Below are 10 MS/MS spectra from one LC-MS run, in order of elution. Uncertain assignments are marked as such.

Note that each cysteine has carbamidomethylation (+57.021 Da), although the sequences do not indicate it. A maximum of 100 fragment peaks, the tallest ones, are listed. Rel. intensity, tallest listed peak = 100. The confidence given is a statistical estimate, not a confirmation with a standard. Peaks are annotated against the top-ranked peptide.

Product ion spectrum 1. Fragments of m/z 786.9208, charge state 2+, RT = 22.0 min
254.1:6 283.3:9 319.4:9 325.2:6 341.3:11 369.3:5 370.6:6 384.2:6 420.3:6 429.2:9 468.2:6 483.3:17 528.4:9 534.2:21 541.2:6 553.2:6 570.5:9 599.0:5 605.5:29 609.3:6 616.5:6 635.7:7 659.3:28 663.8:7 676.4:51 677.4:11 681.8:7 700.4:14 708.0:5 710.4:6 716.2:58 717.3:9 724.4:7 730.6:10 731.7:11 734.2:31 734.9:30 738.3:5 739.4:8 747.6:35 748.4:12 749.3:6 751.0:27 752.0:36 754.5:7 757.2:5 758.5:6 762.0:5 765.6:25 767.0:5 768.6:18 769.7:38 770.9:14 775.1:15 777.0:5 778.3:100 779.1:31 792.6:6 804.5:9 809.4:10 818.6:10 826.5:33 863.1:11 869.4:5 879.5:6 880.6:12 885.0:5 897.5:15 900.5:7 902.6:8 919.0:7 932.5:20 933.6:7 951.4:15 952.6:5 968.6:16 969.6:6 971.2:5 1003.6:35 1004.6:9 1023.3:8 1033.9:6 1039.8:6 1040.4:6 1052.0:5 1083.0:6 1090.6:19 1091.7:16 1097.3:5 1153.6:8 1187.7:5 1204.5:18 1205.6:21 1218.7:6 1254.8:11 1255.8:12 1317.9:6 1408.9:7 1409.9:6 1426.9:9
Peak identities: 420.3 [y4] | 534.2 [y5 +N] | 605.5 [y6 +A] | 676.4 [y7 +A] | 747.6 [y8 +A] | 818.6 [y9 +A] | 932.5 [y10 +N] | 1003.6 [y11 +A] | 1090.6 [y12 +S] | 1204.5 [y13 +N] | 716.2 [y15²⁺ +IL] | 369.3 [b4] | 483.3 [b5 +N] | 826.5 [b9] | 897.5 [b10 +A] | 968.6 [b11 +A] | 1153.6 [b13 +AN] | 1254.8 [b14 +T] | 1426.9 [b16 +TA] | 809.4 [b9-NH3] | 879.5 [b10-H2O] | 880.6 [b10-NH3] | 1408.9 [b16-H2O] | 341.3 [a4] | 659.3 [y14²⁺ or y7-NH3] | 778.3 [prec-H2O²⁺] | 677.4 [y7+i] | 748.4 [y8+i] | 933.6 [y10+i] | 969.6 [b11+i] | 1004.6 [y11+i] | 1091.7 [y12+i]
Candidates, best first:
1. AAILNSANAAAANTTAK 0.99
Calculated monoisotopic mass: 1571.8267 Da
Precursor error: +0.2 ppm
Protein's organism: Eubacterium limosum

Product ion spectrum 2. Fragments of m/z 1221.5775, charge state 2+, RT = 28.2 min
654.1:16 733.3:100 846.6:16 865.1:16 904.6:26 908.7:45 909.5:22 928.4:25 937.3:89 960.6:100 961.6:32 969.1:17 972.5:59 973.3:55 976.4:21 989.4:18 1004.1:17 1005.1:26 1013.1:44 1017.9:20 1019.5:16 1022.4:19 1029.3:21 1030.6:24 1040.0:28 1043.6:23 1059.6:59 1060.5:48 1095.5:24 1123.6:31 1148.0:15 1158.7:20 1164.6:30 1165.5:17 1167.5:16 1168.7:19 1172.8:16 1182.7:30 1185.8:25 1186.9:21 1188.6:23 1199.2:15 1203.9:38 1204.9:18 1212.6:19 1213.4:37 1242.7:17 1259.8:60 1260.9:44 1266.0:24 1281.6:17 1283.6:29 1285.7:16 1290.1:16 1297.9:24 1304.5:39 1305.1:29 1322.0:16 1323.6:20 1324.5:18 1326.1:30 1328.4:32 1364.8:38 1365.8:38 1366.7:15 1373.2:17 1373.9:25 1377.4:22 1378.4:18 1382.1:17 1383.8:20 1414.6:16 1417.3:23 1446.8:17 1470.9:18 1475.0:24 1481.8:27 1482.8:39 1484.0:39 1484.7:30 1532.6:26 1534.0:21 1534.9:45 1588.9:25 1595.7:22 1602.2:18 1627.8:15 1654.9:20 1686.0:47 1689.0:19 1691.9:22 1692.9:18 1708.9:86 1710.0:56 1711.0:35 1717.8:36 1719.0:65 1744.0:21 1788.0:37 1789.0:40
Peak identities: 733.3 [y6] | 846.6 [y7 +L] | 960.6 [y8 +N] | 1059.6 [y9 +V] | 1158.7 [y10 +V] | 1259.8 [y11 +T] | 1788.0 [y16] | 1182.7 [b11] | 1283.6 [b12 +T] | 1481.8 [b14 +VV] | 1708.9 [b16 +NL] | 1242.7 [y11-NH3] | 1164.6 [b11-H2O] | 1364.8 [b13-H2O] | 1691.9 [b16-NH3] | 961.6 [y8+i] | 1060.5 [y9+i] | 1260.9 [y11+i] | 1692.9 [b16-NH3+i] | 1710.0 [b16+i] | 1789.0 [y16+i]
Candidates, best first:
1. CAADHVAENTITVVNLPNDEMK at M+1 0.90
Calculated monoisotopic mass: 2440.1363 Da
Protein's organism: Eubacterium limosum

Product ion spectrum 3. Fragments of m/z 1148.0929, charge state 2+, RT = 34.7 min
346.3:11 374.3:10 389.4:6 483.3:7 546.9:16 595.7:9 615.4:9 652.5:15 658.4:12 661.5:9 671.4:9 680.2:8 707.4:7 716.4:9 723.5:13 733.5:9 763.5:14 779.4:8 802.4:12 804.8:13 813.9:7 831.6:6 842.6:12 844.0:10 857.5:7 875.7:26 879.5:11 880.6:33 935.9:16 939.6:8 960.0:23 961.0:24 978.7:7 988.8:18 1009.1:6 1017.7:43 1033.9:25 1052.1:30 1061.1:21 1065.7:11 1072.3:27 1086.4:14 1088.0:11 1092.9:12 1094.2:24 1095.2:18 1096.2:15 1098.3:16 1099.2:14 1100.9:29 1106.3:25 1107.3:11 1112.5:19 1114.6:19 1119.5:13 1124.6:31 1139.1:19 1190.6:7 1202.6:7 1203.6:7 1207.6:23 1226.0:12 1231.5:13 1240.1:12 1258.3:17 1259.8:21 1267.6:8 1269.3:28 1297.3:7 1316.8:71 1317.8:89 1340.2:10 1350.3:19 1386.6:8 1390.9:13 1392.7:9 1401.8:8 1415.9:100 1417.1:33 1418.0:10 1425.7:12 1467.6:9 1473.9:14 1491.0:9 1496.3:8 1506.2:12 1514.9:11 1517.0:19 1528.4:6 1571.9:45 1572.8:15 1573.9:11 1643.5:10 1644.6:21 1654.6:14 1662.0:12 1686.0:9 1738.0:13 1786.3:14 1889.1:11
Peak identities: 346.3 [y3 +AQK] | 875.7 [y8] | 988.8 [y9 +L] | 1202.6 [y11 +DV] | 1259.8 [y12 +G] | 1316.8 [y13 +G] | 1415.9 [y14 +V] | 1514.9 [y15 +V] | 1571.9 [y16 +G] | 723.5 [b6] | 879.5 [b8 +GV] | 978.7 [b9 +V] | 1207.6 [b12 +GGD] | 1491.0 [b15 +VLA] | 857.5 [y8-H2O] | 1738.0 [y18-H2O] | 1401.8 [b14-H2O] | 1017.7 [b10-H2O or y20²⁺] | 1572.8 [y16+i]
Candidates, best first:
1. FLDYALGVVGGDVLATGHYAQK at M+1 0.99
Calculated monoisotopic mass: 2293.1743 Da

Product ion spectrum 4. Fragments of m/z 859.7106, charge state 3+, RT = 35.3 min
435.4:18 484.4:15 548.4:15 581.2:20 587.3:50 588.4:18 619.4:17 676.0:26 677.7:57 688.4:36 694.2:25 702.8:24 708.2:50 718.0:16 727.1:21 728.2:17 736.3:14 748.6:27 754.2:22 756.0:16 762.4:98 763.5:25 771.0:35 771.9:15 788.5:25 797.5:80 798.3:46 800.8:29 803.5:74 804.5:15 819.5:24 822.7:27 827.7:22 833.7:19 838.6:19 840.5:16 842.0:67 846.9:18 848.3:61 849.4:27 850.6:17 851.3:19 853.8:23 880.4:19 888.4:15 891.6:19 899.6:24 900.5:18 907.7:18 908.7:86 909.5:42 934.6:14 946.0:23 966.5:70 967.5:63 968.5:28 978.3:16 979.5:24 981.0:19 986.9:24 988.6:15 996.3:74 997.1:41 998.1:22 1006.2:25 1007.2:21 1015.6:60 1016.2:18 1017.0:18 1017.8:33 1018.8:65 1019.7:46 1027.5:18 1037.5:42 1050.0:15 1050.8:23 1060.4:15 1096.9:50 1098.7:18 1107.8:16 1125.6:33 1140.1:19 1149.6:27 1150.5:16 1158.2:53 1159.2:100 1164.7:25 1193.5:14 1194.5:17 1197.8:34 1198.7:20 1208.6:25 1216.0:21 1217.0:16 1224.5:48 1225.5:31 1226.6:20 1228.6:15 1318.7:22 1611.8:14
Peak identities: 587.3 [y5] | 688.4 [y6 +T] | 803.5 [y7 +D] | 966.5 [y8 +Y] | 1037.5 [y9 +A] | 677.7 [y12²⁺ +N(deam)NS] | 727.1 [y13²⁺ +V] | 908.7 [y16²⁺ +TDF] | 1015.6 [y18²⁺ +DV] | 548.4 [b5] | 762.4 [b7 +DV] | 1125.6 [b10 +TDF] | 1224.5 [b11 +V] | 771.0 [b14²⁺ +N(deam)NS] | 1611.8 [b15 +A] | 996.3 [b18²⁺ +YDT] | 1216.0 [b22²⁺] | 797.5 [b15-H2O²⁺] | 986.9 [b18-H2O²⁺] | 1149.6 [b21-H2O²⁺] | 853.8 [prec-H2O³⁺] | 588.4 [y5+i] | 763.5 [b7+i] | 804.5 [y7+i] | 1225.5 [b11+i]
Candidates, best first:
1. LMDTSDVTDFVN(deam)NSAYDTPDLDK 0.70
2. LMDTSDVTDFVNN(deam)SAYDTPDLDK 0.25
Same sequence; the site is what is uncertain.

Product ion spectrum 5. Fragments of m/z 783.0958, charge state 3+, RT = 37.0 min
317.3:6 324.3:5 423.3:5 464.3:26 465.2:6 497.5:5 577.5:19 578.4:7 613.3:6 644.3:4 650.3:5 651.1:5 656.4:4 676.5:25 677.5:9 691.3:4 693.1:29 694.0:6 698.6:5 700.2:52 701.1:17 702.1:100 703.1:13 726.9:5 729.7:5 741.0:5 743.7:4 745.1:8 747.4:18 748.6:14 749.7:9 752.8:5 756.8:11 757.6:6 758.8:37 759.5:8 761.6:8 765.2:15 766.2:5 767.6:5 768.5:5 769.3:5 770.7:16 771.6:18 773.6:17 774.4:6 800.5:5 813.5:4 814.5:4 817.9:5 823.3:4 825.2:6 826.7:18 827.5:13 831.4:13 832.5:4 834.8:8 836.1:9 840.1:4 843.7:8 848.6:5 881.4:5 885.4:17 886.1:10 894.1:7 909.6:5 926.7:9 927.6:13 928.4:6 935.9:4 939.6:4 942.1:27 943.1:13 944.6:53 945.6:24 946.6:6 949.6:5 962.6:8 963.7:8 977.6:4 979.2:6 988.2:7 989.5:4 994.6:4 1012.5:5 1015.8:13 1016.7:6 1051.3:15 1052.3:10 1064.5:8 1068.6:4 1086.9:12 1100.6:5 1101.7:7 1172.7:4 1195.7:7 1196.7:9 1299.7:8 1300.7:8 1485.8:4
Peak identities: 317.3 [y3 +AAR] | 464.3 [y4 +F] | 577.5 [y5 +I] | 676.5 [y6 +V] | 747.4 [y7 +A] | 848.6 [y8 +T] | 1064.5 [y10 +TD] | 702.1 [y13²⁺ +PLQ] | 758.8 [y14²⁺ +I] | 843.7 [y16²⁺ +GL] | 894.1 [y17²⁺ +T] | 988.2 [y19²⁺ +ST] | 831.4 [b9] | 800.5 [b16²⁺] | 836.1 [b17²⁺ +A] | 942.1 [b19²⁺ +VI] | 1015.8 [b20²⁺ +F] | 1051.3 [b21²⁺ +A] | 1086.9 [b22²⁺ +A] | 813.5 [b9-H2O] | 927.6 [b10-NH3] | 944.6 [b10 or y18²⁺] | 465.2 [y4+i] | 578.4 [y5+i] | 677.5 [y6+i] | 832.5 [b9+i] | 928.4 [b10-NH3+i]
Candidates, best first:
1. NSGLSTTGLIPLQTDTAVIFAAR at M+1 0.99
Calculated monoisotopic mass: 2345.2591 Da

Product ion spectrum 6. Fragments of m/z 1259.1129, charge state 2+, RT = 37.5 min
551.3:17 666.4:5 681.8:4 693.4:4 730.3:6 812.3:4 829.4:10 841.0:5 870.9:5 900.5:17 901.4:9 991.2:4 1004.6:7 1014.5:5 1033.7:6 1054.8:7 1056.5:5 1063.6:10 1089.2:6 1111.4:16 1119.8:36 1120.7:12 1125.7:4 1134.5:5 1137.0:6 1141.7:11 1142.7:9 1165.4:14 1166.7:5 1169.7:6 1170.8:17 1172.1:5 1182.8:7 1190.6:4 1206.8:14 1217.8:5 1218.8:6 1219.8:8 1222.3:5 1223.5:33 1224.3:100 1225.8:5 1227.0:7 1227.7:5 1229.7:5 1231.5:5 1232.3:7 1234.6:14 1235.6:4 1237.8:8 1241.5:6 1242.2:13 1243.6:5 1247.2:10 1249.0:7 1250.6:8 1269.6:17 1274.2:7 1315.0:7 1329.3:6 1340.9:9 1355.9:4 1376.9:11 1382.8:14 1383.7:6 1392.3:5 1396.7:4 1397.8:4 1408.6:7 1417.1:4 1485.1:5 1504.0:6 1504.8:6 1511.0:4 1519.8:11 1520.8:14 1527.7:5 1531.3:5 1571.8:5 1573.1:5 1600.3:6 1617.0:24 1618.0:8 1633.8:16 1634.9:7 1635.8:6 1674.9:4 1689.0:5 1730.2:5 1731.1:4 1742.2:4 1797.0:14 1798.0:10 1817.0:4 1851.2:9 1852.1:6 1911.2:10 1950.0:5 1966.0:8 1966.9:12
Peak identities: 551.3 [y4] | 666.4 [y5 +D] | 829.4 [y6 +Y] | 900.5 [y7 +A] | 1141.7 [y9 +QI] | 1269.6 [y10 +Q] | 1382.8 [y11 +L] | 1519.8 [y12 +H] | 1633.8 [y13 +N] | 1797.0 [y14 +Y] | 1119.8 [y18²⁺] | 1134.5 [b9] | 1617.0 [b13] | 1966.0 [b16 +AYD] | 812.3 [y6-NH3] | 1229.7 [b10-H2O] | 1250.6 [prec-NH3²⁺] | 901.4 [y7+i] | 1142.7 [y9+i] | 1383.7 [y11+i] | 1618.0 [b13+i] | 1634.9 [y13+i] | 1798.0 [y14+i] | 1966.9 [b16+i]
Candidates, best first:
1. YDITNLYNHLQQIAYDNYVR at M+1 0.80
2. YDITN(deam)LYNHLQQIAYDNYVR 0.15
A deamidated peptide is hard to tell from a heavier isotope of the unmodified one.

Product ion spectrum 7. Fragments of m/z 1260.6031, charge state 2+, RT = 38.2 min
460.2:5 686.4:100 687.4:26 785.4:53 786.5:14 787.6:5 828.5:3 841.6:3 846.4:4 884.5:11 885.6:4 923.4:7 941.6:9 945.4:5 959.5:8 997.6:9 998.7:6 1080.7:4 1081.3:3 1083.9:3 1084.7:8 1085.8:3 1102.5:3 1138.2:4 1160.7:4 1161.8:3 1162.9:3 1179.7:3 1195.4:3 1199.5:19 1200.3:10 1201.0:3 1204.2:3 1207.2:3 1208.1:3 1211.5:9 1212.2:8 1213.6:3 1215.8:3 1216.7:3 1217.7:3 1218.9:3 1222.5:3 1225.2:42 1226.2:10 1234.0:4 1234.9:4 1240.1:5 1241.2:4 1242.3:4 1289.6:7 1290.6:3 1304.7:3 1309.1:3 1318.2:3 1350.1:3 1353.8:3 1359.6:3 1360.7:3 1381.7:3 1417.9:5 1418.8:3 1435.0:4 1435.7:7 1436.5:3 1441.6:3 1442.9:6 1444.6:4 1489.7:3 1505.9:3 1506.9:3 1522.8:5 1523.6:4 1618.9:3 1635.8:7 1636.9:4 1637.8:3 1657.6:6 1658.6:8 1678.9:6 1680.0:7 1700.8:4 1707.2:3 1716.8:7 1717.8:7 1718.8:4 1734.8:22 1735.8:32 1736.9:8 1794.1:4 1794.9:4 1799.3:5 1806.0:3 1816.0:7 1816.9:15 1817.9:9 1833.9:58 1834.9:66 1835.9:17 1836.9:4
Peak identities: 460.2 [y4] | 686.4 [y6 +PE] | 785.4 [y7 +V] | 884.5 [y8 +V] | 997.6 [y9 +L] | 1160.7 [y10 +Y] | 1678.9 [y15] | 1102.5 [b10] | 1359.6 [b12 +QE] | 1522.8 [b13 +Y] | 1635.8 [b14 +L] | 1734.8 [b15 +V] | 1833.9 [b16 +V] | 1213.6 [b11-NH3] | 1716.8 [b15-H2O] | 1816.9 [b16-NH3] | 687.4 [y6+i] | 786.5 [y7+i] | 885.6 [y8+i] | 998.7 [y9+i] | 1161.8 [y10+i] | 1360.7 [b12+i] | 1523.6 [b13+i] | 1636.9 [b14+i] | 1680.0 [y15+i] | 1817.9 [b16-NH3+i] | 1834.9 [b16+i]
Candidates, best first:
1. IMGFNYDGGFQEYLVVPEEGVR at M+1 0.99
Calculated monoisotopic mass: 2518.1839 Da

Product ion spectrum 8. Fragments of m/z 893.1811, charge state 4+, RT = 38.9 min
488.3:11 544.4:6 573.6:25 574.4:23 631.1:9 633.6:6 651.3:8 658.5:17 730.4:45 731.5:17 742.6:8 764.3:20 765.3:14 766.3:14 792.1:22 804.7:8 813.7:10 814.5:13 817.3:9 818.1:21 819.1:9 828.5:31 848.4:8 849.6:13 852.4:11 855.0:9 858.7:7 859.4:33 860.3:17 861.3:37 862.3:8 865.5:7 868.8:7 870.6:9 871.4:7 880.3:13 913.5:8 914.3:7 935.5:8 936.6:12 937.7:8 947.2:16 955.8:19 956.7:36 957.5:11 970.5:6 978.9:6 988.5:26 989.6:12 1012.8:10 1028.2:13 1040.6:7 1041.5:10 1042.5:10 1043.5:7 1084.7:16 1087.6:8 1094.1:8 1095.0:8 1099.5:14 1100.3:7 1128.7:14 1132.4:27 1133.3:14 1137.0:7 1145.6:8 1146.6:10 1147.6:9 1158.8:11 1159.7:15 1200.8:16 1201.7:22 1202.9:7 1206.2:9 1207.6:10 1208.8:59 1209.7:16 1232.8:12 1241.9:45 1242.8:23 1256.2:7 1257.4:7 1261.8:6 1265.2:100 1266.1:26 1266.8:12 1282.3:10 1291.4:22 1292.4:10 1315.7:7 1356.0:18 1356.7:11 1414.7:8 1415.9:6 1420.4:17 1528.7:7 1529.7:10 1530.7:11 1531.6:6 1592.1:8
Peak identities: 730.4 [y6] | 859.4 [y7 +E] | 988.5 [y8 +E] | 1087.6 [y9 +V] | 544.4 [y9²⁺] | 1158.8 [y10 +A] | 1208.8 [y21²⁺] | 1266.8 [y22²⁺ +D] | 1315.7 [b12] | 658.5 [b12²⁺] | 742.6 [b14²⁺ +PA] | 792.1 [b15²⁺ +V] | 913.5 [b17²⁺ +NE] | 1206.2 [b22²⁺] | 1241.9 [b23²⁺ +A] | 1291.4 [b24²⁺ +V] | 1356.0 [b25²⁺ +E] | 1420.4 [b26²⁺ +E] | 1592.1 [b29²⁺ +PMD] | 970.5 [y8-H2O] | 731.5 [y6+i] | 860.3 [y7+i] | 989.6 [y8+i]
Candidates, best first:
1. LTDAESVHLADYPAVNEDLIDEAVEEPMDLVR at M+1 0.80
2. LTDAESVHLADYPAVN(deam)EDLIDEAVEEPMDLVR 0.05
A deamidated peptide is hard to tell from a heavier isotope of the unmodified one.
Protein's organism: Eubacterium limosum

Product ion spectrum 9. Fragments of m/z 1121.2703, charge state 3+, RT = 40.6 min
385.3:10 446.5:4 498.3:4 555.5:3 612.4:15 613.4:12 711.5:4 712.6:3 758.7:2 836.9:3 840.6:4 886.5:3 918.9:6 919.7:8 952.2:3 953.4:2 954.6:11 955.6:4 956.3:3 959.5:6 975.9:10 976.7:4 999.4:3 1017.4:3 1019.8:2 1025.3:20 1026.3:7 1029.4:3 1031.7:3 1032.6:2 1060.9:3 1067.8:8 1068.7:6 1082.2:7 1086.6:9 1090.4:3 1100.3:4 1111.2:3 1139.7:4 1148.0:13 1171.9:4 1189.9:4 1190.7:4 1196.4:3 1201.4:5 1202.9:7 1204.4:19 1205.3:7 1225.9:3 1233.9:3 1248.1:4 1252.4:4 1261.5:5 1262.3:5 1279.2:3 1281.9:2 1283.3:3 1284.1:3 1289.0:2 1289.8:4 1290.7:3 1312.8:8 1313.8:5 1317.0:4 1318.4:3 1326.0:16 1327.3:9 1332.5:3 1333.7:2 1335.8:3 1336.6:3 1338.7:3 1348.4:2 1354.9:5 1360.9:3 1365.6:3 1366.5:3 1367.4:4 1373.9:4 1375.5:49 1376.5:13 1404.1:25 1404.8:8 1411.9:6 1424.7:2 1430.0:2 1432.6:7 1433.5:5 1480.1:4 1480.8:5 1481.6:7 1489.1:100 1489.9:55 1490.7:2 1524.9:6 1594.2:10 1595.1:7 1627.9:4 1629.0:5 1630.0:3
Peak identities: 385.3 [y3 +PLR] | 498.3 [y4 +L] | 555.5 [y5 +G] | 612.4 [y6 +G] | 711.5 [y7 +V] | 840.6 [y8 +E] | 954.6 [y9 +N] | 1067.8 [y10 +I] | 1312.8 [y12 +NM] | 1411.9 [y13 +V] | 1524.9 [y14 +L] | 919.7 [b9] | 975.9 [b19²⁺] | 1025.3 [b20²⁺ +V] | 1082.2 [b21²⁺ +N] | 1148.0 [b22²⁺ +M] | 1204.4 [b23²⁺ +I] | 1326.0 [b25²⁺ +NE] | 1375.5 [b26²⁺ +V] | 1404.1 [b27²⁺ +G] | 1489.1 [b29²⁺ +GL] | 1594.2 [b31²⁺ +PL] | 955.6 [y9+i] | 1068.7 [y10+i] | 1313.8 [y12+i]
Candidates, best first:
1. LKEHPVTGGGLPTYGTEVLVNMINEVGGLPLR at M+1 0.80
2. LKEHPVTGGGLPTYGTEVLVN(deam)MINEVGGLPLR 0.10
A deamidated peptide is hard to tell from a heavier isotope of the unmodified one.

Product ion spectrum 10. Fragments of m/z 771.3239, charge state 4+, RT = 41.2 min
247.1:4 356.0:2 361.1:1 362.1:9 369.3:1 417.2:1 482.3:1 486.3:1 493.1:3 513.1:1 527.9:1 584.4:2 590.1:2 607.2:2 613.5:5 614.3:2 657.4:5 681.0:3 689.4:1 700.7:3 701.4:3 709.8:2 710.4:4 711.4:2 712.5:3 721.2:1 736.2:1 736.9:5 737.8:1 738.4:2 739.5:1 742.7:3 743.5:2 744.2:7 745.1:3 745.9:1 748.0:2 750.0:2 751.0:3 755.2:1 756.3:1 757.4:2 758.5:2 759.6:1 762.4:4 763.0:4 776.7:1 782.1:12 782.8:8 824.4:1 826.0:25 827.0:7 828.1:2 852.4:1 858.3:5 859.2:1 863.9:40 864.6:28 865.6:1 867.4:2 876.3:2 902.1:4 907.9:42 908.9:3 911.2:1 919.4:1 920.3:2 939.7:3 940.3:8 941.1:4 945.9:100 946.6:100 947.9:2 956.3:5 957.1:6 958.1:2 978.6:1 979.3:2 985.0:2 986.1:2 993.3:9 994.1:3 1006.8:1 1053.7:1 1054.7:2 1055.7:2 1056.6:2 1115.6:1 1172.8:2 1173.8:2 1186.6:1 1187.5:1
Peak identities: 710.4 [y6] | 1172.8 [y20²⁺] | 782.1 [y20³⁺] | 863.9 [y22³⁺ +NM] | 907.9 [y23³⁺ +M] | 945.9 [y24³⁺ +D] | 247.1 [b2 +DM] | 362.1 [b3 +D] | 493.1 [b4 +M] | 607.2 [b5 +N] | 711.4 [y6+i]
Candidates, best first:
1. DMDMNMDEMMSTIHGLEEFNPMLGHR at M+1 0.99
Calculated monoisotopic mass: 3080.2629 Da
Protein's organism: Eubacterium limosum

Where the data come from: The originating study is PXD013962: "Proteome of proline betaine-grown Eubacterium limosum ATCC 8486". Organism(s): Eubacterium limosum. Sample conditions: strain: ATCC 8486; material: cells; medium: defined medium with 50 mM proline betaine; treatment: growth substrate proline betaine. Protease for the digest: trypsin. Spectra from Orbitrap Fusion. Fragment m/z values are accurate only to about 0.5.